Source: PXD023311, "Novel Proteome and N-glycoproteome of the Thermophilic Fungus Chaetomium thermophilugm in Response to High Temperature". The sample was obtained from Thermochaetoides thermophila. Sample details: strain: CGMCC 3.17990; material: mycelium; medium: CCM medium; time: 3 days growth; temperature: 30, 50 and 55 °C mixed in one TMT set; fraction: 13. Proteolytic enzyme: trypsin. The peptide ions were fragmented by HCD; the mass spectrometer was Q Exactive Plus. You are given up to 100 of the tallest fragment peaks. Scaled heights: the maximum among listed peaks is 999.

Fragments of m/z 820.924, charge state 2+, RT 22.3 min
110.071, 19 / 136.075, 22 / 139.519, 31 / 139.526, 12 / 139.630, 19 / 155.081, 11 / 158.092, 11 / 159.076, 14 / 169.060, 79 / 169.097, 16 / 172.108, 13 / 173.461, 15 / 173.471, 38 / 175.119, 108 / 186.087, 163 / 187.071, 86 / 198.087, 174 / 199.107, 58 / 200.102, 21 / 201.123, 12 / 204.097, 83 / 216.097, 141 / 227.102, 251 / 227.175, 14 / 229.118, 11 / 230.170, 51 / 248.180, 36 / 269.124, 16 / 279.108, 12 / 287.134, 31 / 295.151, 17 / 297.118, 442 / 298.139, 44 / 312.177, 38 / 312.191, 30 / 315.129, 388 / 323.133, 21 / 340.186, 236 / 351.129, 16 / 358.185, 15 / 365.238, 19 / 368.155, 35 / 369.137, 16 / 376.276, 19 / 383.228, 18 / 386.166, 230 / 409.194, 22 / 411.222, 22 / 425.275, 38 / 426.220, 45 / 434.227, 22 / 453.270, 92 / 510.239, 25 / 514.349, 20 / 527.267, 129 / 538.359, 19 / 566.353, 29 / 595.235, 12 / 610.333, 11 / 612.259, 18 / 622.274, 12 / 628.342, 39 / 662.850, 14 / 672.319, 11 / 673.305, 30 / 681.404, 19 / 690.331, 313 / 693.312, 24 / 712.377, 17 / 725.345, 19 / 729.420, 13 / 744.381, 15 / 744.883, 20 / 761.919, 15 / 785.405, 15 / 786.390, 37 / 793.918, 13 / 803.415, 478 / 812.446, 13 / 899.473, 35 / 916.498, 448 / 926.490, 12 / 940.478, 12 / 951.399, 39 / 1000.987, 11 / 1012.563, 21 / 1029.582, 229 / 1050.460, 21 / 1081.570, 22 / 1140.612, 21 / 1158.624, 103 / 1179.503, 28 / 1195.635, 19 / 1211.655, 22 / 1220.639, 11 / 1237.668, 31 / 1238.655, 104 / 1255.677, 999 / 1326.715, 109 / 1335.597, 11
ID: [Acetyl]-GSQAPEIILYTNHR 99%
Modified residues: acetylation on the N-terminus
Monoisotopic mass: 1639.8318 Da
Bond coverage: 12 of 13
Protein: Glutathione S-transferase-like protein (CTHT_0011210, G0S0T9)
Precursor neutral mass: 1639.833 Da
Order not shown by the fragments: G1-S2
Annotated peaks: {"110.071": "immonium H", "136.075": "immonium Y", "158.092": "y1-NH3", "159.076": "a2", "169.060": "b2-H2O", "169.097": "internal AP", "172.108": "internal QA-CO", "175.119": "y1", "187.071": "b2", "198.087": "internal SQ-H2O", "199.107": "internal PE-CO", "200.102": "internal QA", "216.097": "internal SQ", "227.102": "internal PE", "227.175": "internal II", "287.134": "a3", "295.151": "y2-NH3", "297.118": "b3-H2O", "298.139": "internal APE", "312.177": "y2", "315.129": "b3", "340.186": "internal PEI", "368.155": "b4-H2O", "369.137": "b4-NH3", "386.166": "b4", "409.194": "y3-NH3", "411.222": "internal APEI", "426.220": "y3", "453.270": "internal PEII", "510.239": "y4-NH3", "527.267": "y4", "566.353": "internal PEIIL", "595.235": "b6-NH3", "612.259": "b6", "628.342": "y10++", "672.319": "y5-H2O", "673.305": "y5-NH3", "690.331": "y5", "725.345": "b7", "729.420": "internal PEIILY", "785.405": "y6-H2O", "786.390": "y6-NH3", "803.415": "y6", "899.473": "y7-NH3", "916.498": "y7", "1012.563": "y8-NH3", "1029.582": "y8", "1140.612": "y9-H2O", "1158.624": "y9", "1237.668": "y10-H2O", "1238.655": "y10-NH3", "1255.677": "y10", "1326.715": "y11"}